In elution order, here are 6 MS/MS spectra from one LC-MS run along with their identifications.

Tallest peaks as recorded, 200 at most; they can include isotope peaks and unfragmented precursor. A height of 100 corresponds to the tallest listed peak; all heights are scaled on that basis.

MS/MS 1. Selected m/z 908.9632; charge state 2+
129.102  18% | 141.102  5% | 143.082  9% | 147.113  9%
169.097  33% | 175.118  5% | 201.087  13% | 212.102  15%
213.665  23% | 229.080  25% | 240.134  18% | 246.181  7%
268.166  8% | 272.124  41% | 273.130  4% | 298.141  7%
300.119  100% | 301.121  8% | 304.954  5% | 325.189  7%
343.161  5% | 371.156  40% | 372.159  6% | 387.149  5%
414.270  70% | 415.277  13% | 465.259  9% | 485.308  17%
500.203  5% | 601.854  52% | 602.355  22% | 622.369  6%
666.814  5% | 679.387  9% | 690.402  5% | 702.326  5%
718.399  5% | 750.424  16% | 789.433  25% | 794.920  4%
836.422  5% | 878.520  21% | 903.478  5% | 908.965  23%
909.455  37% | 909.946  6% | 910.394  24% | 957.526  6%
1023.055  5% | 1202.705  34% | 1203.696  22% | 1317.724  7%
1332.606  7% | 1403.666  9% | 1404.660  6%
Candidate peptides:
#1 [Acetyl]-ADAAEDPNLKAGHAPAVK	99%
Modified residues: acetylation on the N-terminus
Molecular formula: C78H125N23O27
Monoisotopic mass: 1815.9115 Da
Mass error: +0.2 ppm
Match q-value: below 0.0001
Assignments: 300.12 -> b3; 414.27 -> y4; 601.85 -> y12(2+); 272.12 -> a3; 371.16 -> b4; 1202.71 -> y12; 169.10 -> int. AP; 229.08 -> b2; 908.97 -> prec(2+); 602.36 -> y12(2+) iso1; 878.52 -> y9; 129.10 -> y1-H2O; 240.13 -> int. APA; 485.31 -> y5; 750.42 -> y8; 212.10 -> int. PN; 201.09 -> a2; 415.28 -> y4 iso1; 679.39 -> y7; 147.11 -> y1; 143.08 -> int. AA; 1403.67 -> b14; 268.17 -> int. PAV; 301.12 -> b3 iso1; 246.18 -> y2; 325.19 -> int. PNL; 1332.61 -> b13; 1317.72 -> y13; 1404.66 -> b14 iso1; 622.37 -> y6; 372.16 -> b4 iso1; 387.15 -> int. DAAE; 343.16 -> a4; 141.10 -> int. AP-CO; 702.33 -> b14(2+); 666.81 -> b13(2+); 500.20 -> b5; 273.13 -> a3 iso1; 794.92 -> y16(2+)

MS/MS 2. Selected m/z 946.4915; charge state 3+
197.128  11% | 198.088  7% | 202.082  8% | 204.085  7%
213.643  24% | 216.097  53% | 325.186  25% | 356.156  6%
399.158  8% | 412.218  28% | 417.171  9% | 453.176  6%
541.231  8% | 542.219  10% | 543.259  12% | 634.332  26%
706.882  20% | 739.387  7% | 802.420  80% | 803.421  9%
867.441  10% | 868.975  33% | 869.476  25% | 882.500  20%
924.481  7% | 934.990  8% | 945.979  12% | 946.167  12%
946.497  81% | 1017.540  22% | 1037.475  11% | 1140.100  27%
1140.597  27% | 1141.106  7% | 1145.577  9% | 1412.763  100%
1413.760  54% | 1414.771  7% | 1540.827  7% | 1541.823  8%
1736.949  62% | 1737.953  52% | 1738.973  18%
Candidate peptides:
#1 NTNSAAPVSQMPVQPVAQSKPAPGFGTR	90%
Modified residues: none
Molecular formula: C122H197N37O39S
Monoisotopic mass: 2836.4290 Da
Mass error: +8.3 ppm
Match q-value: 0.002
Assignments: 1412.76 -> y14; 802.42 -> y8; 1736.95 -> y17; 1413.76 -> y14 iso1; 216.10 -> b2; 1737.95 -> y17 iso1; 868.98 -> y17(2+); 412.22 -> int. PVSQ; 1140.60 -> y22(2+) iso1; 1140.10 -> y22(2+); 634.33 -> y6; 325.19 -> int. PVQ; 869.48 -> y17(2+) iso1; 1017.54 -> y10; 706.88 -> y14(2+); 543.26 -> int. PVSQM; 197.13 -> int. PV; 542.22 -> b6-NH3; 417.17 -> b4; 803.42 -> y8 iso1; 1541.82 -> y15 iso1; 202.08 -> int. NS; 399.16 -> b4-H2O; 541.23 -> b6-H2O; 1414.77 -> y14 iso2; 1141.11 -> y22(2+) iso2; 1540.83 -> y15; 198.09 -> b2-H2O

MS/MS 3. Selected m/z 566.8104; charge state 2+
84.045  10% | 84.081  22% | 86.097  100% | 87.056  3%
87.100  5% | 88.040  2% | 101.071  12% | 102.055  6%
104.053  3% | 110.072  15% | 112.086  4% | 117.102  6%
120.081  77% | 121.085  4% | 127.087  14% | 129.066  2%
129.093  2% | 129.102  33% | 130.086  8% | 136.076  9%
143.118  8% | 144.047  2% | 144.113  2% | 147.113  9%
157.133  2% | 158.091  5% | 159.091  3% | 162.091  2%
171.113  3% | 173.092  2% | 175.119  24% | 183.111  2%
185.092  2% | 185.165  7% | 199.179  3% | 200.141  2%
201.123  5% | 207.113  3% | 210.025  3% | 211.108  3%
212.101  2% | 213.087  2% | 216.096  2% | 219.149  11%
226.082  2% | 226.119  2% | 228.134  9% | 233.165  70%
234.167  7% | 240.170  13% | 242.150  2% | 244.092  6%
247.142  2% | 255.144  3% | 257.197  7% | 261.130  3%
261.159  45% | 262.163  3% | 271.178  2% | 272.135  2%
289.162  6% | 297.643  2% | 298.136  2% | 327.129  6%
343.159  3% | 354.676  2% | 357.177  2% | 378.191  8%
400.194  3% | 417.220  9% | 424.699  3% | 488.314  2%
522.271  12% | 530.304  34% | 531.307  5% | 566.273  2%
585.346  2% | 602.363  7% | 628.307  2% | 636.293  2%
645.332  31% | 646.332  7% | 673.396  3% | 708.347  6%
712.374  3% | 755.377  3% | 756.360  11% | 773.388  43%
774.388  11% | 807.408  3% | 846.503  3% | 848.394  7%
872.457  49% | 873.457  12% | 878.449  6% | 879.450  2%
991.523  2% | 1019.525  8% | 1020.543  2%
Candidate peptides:
#1 LFVQDLQNR	99%
Modified residues: none
Molecular formula: C50H81N15O15
Monoisotopic mass: 1131.6037 Da
Mass error: +2.3 ppm
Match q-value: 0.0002
Assignments: 86.10 -> imm(L/I); 120.08 -> imm(F); 233.17 -> a2; 872.46 -> y7; 261.16 -> b2; 773.39 -> y6; 530.30 -> y4; 645.33 -> y5; 175.12 -> y1; 873.46 -> y7 iso1; 101.07 -> imm(Q); 756.36 -> y6-NH3; 774.39 -> y6 iso1; 219.15 -> int. FV-CO; 84.05 -> imm(Q-NH3); 417.22 -> y3; 228.13 -> int. VQ; 1019.53 -> y8; 378.19 -> y6-H2O(2+); 646.33 -> y5 iso1; 234.17 -> a2 iso1; 244.09 -> int. QD; 289.16 -> y2; 87.10 -> imm(L/I) iso1; 531.31 -> y4 iso1; 158.09 -> y1-NH3; 121.09 -> imm(F) iso1; 112.09 -> imm(R-NH3); 343.16 -> int. VQD; 87.06 -> imm(N); 262.16 -> b2 iso1; 755.38 -> y6-H2O; 400.19 -> y3-NH3; 628.31 -> y5-NH3; 272.14 -> y2-NH3; 242.15 -> int. LQ; 357.18 -> int. QDL; 200.14 -> int. VQ-CO; 88.04 -> imm(D); 247.14 -> int. FV; 216.10 -> int. QD-CO

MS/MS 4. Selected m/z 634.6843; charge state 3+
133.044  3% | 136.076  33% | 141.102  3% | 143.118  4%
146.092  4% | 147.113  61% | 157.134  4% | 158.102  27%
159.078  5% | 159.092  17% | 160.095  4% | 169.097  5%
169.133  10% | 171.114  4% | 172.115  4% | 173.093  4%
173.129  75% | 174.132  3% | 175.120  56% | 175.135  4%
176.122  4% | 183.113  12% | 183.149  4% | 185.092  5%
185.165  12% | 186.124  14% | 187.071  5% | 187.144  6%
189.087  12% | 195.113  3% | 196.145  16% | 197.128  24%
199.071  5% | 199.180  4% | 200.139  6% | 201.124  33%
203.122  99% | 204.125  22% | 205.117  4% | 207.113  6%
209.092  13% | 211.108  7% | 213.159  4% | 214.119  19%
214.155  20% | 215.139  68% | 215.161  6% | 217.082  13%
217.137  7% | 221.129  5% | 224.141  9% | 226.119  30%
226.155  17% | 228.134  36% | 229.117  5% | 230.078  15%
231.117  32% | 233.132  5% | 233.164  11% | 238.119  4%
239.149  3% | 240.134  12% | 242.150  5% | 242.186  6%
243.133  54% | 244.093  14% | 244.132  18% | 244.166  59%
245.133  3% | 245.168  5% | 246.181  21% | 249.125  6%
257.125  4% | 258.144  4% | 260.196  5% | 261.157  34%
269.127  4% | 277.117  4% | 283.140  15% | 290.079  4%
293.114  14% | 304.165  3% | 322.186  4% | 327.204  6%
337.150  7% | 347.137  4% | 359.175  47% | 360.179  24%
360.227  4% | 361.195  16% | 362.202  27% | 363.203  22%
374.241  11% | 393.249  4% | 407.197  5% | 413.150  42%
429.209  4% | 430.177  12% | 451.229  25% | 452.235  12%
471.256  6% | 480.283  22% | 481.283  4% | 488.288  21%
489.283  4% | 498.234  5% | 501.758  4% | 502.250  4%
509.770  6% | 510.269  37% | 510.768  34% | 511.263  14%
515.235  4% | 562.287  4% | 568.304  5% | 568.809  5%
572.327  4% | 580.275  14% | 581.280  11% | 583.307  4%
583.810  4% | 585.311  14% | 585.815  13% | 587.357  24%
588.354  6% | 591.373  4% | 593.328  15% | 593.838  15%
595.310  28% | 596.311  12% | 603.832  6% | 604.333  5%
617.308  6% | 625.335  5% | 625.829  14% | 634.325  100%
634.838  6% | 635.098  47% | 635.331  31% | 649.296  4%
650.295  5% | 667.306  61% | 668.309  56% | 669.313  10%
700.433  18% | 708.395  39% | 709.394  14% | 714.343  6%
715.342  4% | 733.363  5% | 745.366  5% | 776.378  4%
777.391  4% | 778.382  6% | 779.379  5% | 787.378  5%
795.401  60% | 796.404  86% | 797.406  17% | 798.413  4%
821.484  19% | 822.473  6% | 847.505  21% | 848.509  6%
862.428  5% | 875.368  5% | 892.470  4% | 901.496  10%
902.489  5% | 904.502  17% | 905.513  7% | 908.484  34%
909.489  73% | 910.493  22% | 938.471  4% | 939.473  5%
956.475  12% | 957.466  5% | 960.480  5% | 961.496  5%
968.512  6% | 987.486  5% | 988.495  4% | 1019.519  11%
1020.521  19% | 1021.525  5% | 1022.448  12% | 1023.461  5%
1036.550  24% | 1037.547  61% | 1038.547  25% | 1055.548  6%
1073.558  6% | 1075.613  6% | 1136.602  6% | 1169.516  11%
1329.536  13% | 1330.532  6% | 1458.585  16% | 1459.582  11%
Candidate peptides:
#1 LEVNENKEVFLVNLNK	99%
Modified residues: none
Molecular formula: C85H140N22O27
Monoisotopic mass: 1901.0258 Da
Mass error: +2.8 ppm
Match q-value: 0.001
Assignments: 215.14 -> a2; 147.11 -> y1; 1037.55 -> b9-H2O; 243.13 -> b2; 261.16 -> y2; 1038.55 -> b9-H2O iso1; 587.36 -> y5; 847.51 -> y7; 488.29 -> y4; 244.13 -> y2-NH3; 700.43 -> y6; 593.84 -> y10-NH3(2+); 956.48 -> b8; 374.24 -> y3; 1055.55 -> b9; 848.51 -> y7 iso1; 1075.61 -> y9; 471.26 -> y4-NH3; 939.47 -> b8-H2O iso1; 938.47 -> b8-H2O; 245.13 -> y2-NH3 iso1

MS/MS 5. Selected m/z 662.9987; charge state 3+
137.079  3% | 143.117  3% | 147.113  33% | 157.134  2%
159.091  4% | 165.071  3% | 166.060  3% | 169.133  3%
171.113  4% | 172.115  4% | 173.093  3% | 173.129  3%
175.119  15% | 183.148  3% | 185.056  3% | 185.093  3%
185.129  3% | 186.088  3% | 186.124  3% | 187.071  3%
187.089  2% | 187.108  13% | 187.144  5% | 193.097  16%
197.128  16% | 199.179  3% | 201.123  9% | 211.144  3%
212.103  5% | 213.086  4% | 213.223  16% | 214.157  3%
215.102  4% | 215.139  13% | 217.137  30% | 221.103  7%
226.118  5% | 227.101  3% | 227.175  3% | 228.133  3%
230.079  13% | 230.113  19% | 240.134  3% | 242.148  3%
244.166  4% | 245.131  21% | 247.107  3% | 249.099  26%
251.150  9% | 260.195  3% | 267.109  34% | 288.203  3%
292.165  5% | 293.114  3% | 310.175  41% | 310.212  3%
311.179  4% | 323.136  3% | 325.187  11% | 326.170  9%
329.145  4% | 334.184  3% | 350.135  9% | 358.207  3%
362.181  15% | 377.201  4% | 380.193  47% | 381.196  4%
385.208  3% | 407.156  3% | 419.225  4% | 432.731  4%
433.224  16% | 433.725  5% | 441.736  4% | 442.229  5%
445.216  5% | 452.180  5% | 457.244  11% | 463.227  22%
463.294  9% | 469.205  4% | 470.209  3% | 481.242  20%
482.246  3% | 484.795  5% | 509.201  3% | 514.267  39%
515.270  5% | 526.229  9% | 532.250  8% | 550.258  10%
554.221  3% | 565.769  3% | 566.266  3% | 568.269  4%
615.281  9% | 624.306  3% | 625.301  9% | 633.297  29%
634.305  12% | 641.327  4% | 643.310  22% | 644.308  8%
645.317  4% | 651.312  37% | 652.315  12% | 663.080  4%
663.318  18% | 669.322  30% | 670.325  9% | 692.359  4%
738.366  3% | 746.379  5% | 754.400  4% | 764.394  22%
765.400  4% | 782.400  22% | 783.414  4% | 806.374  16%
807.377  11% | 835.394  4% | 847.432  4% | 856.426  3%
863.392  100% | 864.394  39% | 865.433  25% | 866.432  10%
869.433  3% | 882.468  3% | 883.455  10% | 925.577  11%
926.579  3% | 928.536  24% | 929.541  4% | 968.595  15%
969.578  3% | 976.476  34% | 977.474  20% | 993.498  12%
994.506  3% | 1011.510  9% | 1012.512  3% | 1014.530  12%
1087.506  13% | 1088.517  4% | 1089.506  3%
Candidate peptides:
#1 EHLTSTLTQLGYEGFYK	99%
Modified residues: none
Molecular formula: C91H135N21O29
Monoisotopic mass: 1985.9735 Da
Mass error: +0.4 ppm
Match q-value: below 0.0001
Assignments: 863.39 -> y7; 380.19 -> b3; 310.18 -> y2; 514.27 -> y4; 864.39 -> y7 iso1; 651.31 -> b6-H2O; 267.11 -> b2; 976.48 -> y8; 147.11 -> y1; 669.32 -> b6; 249.10 -> b2-H2O; 865.43 -> b8-H2O; 782.40 -> b7; 463.23 -> b4-H2O; 764.39 -> b7-H2O; 643.31 -> y5; 977.47 -> y8 iso1; 481.24 -> b4; 230.11 -> int. TQ; 197.13 -> int. LT-H2O; 433.22 -> b8-H2O(2+); 806.37 -> y6; 362.18 -> b3-H2O; 215.14 -> int. LT; 1087.51 -> y9-NH3; 993.50 -> b9-H2O; 652.32 -> b6-H2O iso1; 807.38 -> y6 iso1; 457.24 -> y3; 866.43 -> b8-H2O iso1; 550.26 -> b5-H2O; 883.46 -> b8; 1011.51 -> b9; 670.33 -> b6 iso1; 251.15 -> int. HL; 625.30 -> y5-H2O; 350.14 -> int. GYE; 644.31 -> y5 iso1; 187.14 -> int. LT-CO; 442.23 -> b8(2+); 292.17 -> y2-H2O; 515.27 -> y4 iso1; 212.10 -> int. TQ-H2O; 433.73 -> b8-H2O(2+) iso1; 311.18 -> y2 iso1; 641.33 -> a6; 765.40 -> b7-H2O iso1; 568.27 -> b5; 171.11 -> int. LG; 381.20 -> b3 iso1; 1088.52 -> y9-NH3 iso1; 645.32 -> y5 iso2; 994.51 -> b9-H2O iso1; 1012.51 -> b9 iso1; 407.16 -> int. GYEG; 293.11 -> int. YE; 214.16 -> int. QL-CO; 187.07 -> int. EG; 482.25 -> b4 iso1; 242.15 -> int. QL; 143.12 -> int. LG-CO

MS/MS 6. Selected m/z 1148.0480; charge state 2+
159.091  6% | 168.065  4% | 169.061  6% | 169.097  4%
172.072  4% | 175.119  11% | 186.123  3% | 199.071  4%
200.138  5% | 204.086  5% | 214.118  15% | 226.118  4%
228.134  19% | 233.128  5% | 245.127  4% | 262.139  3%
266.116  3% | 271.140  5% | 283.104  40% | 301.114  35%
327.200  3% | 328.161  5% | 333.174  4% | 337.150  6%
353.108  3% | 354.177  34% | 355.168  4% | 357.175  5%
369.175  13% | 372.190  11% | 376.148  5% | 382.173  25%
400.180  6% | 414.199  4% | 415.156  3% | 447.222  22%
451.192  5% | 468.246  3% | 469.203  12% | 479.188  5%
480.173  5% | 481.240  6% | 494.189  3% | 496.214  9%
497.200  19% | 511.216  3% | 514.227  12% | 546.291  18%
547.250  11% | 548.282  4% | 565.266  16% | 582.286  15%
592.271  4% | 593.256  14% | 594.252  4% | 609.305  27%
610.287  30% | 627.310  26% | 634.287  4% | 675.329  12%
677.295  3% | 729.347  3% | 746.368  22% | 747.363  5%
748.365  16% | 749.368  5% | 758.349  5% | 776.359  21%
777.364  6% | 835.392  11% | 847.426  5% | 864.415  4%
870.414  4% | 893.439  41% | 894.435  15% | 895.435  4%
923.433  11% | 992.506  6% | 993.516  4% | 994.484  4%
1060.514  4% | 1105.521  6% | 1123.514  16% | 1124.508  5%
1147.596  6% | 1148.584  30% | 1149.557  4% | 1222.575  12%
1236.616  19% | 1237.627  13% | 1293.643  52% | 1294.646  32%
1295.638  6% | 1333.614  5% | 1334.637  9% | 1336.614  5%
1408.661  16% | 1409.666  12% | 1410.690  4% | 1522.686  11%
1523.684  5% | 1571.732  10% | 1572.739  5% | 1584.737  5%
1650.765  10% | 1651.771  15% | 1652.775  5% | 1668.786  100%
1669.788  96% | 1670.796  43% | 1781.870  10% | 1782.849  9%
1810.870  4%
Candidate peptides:
#1 EGNVNLPYDGPFVFAEVNADK	99%
Modified residues: none
Molecular formula: C104H151N25O34
Monoisotopic mass: 2294.0855 Da
Mass error: -1.8 ppm
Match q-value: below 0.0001
Assignments: 1668.79 -> y15; 1669.79 -> y15 iso1; 1293.64 -> y12; 1670.80 -> y15 iso2; 893.44 -> y8; 283.10 -> b3-H2O; 301.11 -> b3; 1294.65 -> y12 iso1; 610.29 -> b6-NH3; 609.31 -> b6-H2O; 627.31 -> b6; 382.17 -> b4-H2O; 447.22 -> y4; 746.37 -> y7; 497.20 -> b5-NH3; 1236.62 -> y11; 228.13 -> int. NL; 546.29 -> y5; 1408.66 -> y13; 1651.77 -> y15-NH3; 894.44 -> y8 iso1; 214.12 -> int. NV; 1237.63 -> y11 iso1; 675.33 -> y6; 514.23 -> b5; 1409.67 -> y13 iso1; 372.19 -> a4; 1571.73 -> y14; 1781.87 -> y16; 1650.77 -> y15-H2O; 496.21 -> b5-H2O; 400.18 -> b4; 169.06 -> b2-H2O; 992.51 -> y9; 200.14 -> int. NL-CO; 1652.78 -> y15-NH3 iso1; 376.15 -> int. PYD; 271.14 -> int. GNV; 328.16 -> int. NVN; 1572.74 -> y14 iso1; 333.17 -> y3; 993.52 -> y9 iso1; 414.20 -> int. AEVN; 172.07 -> int. GN; 870.41 -> b8-NH3; 245.13 -> int. PF; 895.44 -> y8 iso2; 186.12 -> int. NV-CO; 729.35 -> y7-NH3; 677.30 -> int. PYDGPF; 262.14 -> y2; 327.20 -> int. VNL

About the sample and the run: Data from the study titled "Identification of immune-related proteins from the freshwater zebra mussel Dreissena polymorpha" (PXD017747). The sample originates from Dreissena polymorpha. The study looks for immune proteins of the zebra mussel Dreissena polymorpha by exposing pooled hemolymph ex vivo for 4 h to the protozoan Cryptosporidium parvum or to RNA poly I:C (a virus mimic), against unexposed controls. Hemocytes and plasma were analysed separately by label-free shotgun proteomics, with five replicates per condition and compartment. Enzymatic digestion was performed using trypsin. Instrument | Q Exactive HF.